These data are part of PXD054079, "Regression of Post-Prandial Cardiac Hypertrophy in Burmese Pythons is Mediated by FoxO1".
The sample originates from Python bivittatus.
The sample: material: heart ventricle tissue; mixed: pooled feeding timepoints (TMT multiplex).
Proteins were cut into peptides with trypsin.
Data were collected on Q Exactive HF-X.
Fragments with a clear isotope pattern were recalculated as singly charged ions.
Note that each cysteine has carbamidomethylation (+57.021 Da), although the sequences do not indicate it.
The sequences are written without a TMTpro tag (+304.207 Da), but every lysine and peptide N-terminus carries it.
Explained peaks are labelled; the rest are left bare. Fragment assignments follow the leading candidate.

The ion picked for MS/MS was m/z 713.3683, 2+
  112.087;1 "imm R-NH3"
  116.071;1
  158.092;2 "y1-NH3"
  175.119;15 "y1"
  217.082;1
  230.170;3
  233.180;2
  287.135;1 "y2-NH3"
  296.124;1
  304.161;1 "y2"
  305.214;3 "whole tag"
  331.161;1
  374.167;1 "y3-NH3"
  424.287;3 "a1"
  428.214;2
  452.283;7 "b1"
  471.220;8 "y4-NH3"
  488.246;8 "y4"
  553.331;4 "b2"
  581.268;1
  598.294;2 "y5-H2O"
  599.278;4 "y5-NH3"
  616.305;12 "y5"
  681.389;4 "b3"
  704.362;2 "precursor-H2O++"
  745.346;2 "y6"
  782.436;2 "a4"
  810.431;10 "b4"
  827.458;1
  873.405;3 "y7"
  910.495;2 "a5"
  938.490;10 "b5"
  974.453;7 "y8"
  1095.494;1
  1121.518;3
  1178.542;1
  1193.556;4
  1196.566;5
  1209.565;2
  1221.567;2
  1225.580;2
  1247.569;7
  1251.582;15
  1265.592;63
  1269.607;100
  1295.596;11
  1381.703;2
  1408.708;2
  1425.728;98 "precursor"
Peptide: FTQEQPSER
Estimated probability: 99%
Other possibilities: none
Modifications: only the fixed ones
Calculated mass: 1424.7220 Da
Precursor mass error: -0.0 ppm
Share of listed intensity explained: 48%
Backbone bonds with an ion: 7 of 8
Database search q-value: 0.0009
Protein match: Protein phosphatase 1 regulatory subunit (PPP1R12B, A0A9F5N2M2)
Location: 726-734
Order taken from the database: P6-S7